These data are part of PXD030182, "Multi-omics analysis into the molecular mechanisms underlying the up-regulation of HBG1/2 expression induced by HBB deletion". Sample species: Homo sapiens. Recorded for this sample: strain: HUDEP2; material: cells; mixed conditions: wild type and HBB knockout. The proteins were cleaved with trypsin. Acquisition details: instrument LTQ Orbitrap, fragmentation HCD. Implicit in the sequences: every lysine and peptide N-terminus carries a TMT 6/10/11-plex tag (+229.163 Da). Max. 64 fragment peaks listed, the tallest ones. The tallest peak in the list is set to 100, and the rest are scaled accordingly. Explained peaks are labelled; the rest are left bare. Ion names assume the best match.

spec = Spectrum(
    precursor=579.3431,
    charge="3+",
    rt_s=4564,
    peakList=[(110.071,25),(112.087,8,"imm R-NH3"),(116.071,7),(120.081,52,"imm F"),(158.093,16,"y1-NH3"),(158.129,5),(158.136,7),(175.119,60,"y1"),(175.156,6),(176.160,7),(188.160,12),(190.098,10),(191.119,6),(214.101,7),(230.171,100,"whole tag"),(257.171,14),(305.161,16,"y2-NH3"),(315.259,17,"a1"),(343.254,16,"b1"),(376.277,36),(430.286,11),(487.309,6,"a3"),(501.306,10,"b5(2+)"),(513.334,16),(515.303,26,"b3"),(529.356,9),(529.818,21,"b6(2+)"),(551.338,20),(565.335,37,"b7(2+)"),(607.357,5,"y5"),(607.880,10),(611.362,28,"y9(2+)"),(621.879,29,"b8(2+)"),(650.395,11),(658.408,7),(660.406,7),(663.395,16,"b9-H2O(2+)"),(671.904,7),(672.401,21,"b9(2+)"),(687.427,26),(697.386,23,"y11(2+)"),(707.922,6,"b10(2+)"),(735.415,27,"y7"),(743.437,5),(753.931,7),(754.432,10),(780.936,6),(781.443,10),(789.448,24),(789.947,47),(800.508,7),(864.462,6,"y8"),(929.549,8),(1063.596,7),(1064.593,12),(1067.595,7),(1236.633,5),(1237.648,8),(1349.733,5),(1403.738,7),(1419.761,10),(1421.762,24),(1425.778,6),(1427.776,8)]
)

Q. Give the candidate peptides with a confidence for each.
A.
1) IGDKEGALTAFR | 99%
Likely co-fragmented peptide: TVVTGIEM[Oxidation]FHK/3 at m/z 579.33, with 376.277 y1 | 430.286 b2 | 513.334 y2 | 529.356 b3 | 660.406 y3 | 687.427 b5 | 800.508 b6 | 929.549 b7